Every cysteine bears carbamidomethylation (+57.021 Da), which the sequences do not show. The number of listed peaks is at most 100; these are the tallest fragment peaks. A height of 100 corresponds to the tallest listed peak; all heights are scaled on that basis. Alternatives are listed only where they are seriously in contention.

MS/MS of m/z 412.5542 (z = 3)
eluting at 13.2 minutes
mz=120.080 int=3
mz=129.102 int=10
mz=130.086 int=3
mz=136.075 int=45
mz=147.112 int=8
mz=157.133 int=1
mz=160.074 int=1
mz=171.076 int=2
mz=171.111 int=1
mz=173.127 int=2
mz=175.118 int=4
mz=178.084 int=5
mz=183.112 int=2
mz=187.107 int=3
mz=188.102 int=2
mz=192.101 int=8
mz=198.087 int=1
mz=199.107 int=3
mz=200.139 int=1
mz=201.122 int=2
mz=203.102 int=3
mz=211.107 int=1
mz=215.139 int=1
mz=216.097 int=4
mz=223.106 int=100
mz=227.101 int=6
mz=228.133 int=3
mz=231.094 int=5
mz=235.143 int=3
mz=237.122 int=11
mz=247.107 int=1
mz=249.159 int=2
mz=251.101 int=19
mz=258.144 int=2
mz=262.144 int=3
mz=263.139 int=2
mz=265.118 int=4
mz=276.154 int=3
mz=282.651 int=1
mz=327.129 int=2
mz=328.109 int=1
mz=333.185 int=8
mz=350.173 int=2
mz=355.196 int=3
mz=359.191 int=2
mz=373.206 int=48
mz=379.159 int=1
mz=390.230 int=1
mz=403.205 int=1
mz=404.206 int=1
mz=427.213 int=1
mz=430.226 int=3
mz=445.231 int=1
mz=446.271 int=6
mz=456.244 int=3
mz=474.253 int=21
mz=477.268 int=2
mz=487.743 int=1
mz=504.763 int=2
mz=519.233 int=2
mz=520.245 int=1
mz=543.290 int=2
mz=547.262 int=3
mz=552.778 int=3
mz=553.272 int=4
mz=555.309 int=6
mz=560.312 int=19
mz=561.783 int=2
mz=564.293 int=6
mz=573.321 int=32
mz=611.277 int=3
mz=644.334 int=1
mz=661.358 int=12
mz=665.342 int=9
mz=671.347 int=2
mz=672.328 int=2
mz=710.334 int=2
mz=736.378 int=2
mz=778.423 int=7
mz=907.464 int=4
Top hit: INTELTSSKDK
P(correct): 0.99
Modifications: none | Molecular formula: C51H90N14O21 | Calculated monoisotopic mass: 1234.6405 Da | Bond coverage: 10 of 10 | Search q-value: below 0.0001 | From protein: Phosphoinositide 3-kinase adapter subunit (aap-1, G5EDP9) | Protein's organism: Caenorhabditis elegans
Fragment matches:
y1-H2O	129.102
y1-NH3	130.086
y1	147.112
y3-NH3++	187.107
a2	200.139
b2-NH3	211.107
b2	228.133
y2	262.144
y5++	282.651
y3-NH3	373.206
y3	390.230
y8-H2O++	445.231
y4	477.268
y9++	504.763
y5-NH3	547.262
y10-H2O++	552.778
y10-NH3++	553.272
y10++	561.783
y5	564.293
y6	665.342
y7	778.423
y8	907.464

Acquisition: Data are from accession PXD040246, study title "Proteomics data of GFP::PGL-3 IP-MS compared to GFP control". Sample species: Caenorhabditis elegans. Conditions of this sample: material: embryos; treatment: heat stress (26 °C); extract: GFP-Trap immunoprecipitation. The digesting enzyme was trypsin. Mass spectrometer Orbitrap Exploris 480, fragmentation HCD.